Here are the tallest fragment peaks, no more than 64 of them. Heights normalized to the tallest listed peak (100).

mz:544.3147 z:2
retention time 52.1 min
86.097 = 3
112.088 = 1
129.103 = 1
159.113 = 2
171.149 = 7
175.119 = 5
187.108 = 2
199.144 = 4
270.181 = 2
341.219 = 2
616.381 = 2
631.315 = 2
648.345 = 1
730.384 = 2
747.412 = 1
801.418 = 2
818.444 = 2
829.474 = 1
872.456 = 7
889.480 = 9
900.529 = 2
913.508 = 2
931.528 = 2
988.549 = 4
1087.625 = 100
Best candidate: VVAAVMWRR
ID confidence: 99%
Modified residues: none; Formula: C49H82N16O10S; Precursor mass error: +2.6 ppm; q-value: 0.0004; Species: Homo sapiens
Peak annotations:
* 175.119 = y1
* 648.345 = y4
* 747.412 = y5
* 818.444 = y6
* 889.480 = y7
* 988.549 = y8
* 199.144 = b2
* 270.181 = b3
* 341.219 = b4
* 913.508 = b8
* 631.315 = y4-NH3
* 730.384 = y5-NH3
* 801.418 = y6-NH3
* 872.456 = y7-NH3
* 171.149 = a2
* 1087.625 = prec
* 112.088 = imm R-NH3

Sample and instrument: Sample species: Homo sapiens. Sample conditions: extract: MHC class I immunoprecipitated peptides. No digest: the peptides were measured without adding a protease. MS used: orbitrap.